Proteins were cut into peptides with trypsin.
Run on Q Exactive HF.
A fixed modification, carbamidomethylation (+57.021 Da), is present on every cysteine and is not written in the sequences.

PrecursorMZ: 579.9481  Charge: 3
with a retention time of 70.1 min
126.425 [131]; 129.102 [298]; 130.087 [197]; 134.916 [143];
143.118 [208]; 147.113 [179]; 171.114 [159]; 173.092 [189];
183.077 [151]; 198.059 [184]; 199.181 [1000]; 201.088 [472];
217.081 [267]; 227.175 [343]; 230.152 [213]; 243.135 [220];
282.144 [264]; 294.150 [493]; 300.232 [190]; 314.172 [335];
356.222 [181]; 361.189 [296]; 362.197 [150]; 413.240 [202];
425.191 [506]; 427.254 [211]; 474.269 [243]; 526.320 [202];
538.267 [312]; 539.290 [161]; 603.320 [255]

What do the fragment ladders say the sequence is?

The precursor at m/z 579.9481 with charge 3+ has a neutral mass of 1736.822 Da.

y series, reading in from the C-terminus, initial value water plus a proton (19.018):
y1 147.113: +128.095 = K
y2 294.150: +147.037 = M(+15.99)
y3 425.191: +131.041 = M
y4 538.267: +113.076 = L/I
From the final y ion to the whole peptide (MH+): 1199.56 = an unassigned stretch

The b series is read from the N-terminus and starts from a proton (1.007):
b2 227.175: +226.168 = maybe L/I + L/I
b3 356.222: +129.047 = E
b4 427.254: +71.032 = A
b5 526.320: +99.066 = V

Given the precursor mass, the b ion at 526.320 and the y ion at 538.267 break bonds that are 674.25 apart: an unassigned stretch

Sequence with mass gaps: [gap 226.168]EAV[gap 674.25]LMM(ox)K. I and L are not distinguished.

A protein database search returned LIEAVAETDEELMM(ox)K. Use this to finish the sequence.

LI accounts for the 226.168 gap (calc. 226.168).
AETDEE accounts for the 674.25 gap (calc. 674.240).
Total: 1736.821 Da calculated, 1736.822 Da from the precursor.

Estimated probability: 0.90
Alternatives: LIEAVAETDEELM(ox)MK (confidence 0.10)
Fragment matches (first sequence): 129.102 [y1-H2O] | 130.087 [y1-NH3] | 143.118 [int AV-CO] | 147.113 [y1] | 171.114 [int AV] | 173.092 [int EA-CO] | 183.077 [int EA-H2O] | 199.181 [a2] | 201.088 [int EA] | 217.081 [int TD] | 227.175 [b2] | 230.152 [y2-CH4SO] | 243.135 [int IE] | 294.150 [y2] | 314.172 [int IEA] | 356.222 [b3] | 361.189 [y3-CH4SO] | 413.240 [int IEAV] | 425.191 [y3] | 427.254 [b4] | 526.320 [b5] | 538.267 [y4] | 603.320 [y5-CH4SO]